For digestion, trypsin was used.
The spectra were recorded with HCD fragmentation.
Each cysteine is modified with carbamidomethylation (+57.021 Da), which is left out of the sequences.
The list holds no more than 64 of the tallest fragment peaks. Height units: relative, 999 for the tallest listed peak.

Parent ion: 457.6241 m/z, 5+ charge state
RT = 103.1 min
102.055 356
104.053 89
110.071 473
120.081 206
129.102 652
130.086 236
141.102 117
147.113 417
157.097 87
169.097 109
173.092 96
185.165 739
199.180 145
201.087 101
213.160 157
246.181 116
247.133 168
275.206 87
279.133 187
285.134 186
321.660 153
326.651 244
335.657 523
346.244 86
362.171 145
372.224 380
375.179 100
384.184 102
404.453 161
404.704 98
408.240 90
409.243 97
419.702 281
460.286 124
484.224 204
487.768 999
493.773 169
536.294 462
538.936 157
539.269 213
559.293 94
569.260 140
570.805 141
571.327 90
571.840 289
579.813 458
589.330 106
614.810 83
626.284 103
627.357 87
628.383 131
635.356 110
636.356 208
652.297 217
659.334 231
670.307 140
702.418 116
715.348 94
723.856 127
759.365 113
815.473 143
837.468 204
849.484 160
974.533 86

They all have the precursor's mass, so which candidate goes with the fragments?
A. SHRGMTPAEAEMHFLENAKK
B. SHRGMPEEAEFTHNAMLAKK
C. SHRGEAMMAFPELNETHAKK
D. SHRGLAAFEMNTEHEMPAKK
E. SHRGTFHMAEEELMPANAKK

The answer is A, SHRGMTPAEAEMHFLENAKK.

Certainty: near certain, 99%
Peak labels:
102.06 → immonium E
104.05 → immonium M
110.07 → immonium H
120.08 → immonium F
129.10 → y1-18
130.09 → y1-17
141.10 → int(PA-28)
147.11 → y1
169.10 → int(PA)
173.09 → int(AE-28)
201.09 → int(AE)
275.21 → y2
285.13 → b5(2+)
326.65 → b6-18(2+)
335.66 → b6(2+)
346.24 → y3
375.18 → b7-18(2+)
384.18 → b7(2+)
419.70 → b8(2+)
460.29 → y4
484.22 → b9(2+)
493.77 → y8(2+)
538.94 → y14(3+)
539.27 → y14(3+) 13C
559.29 → y9(2+)
569.26 → b5
589.33 → y5
614.81 → y10-18(2+)
652.30 → b6-18
659.33 → y11(2+)
670.31 → b6
702.42 → y6
715.35 → y12-17(2+)
723.86 → y12(2+)
849.48 → y7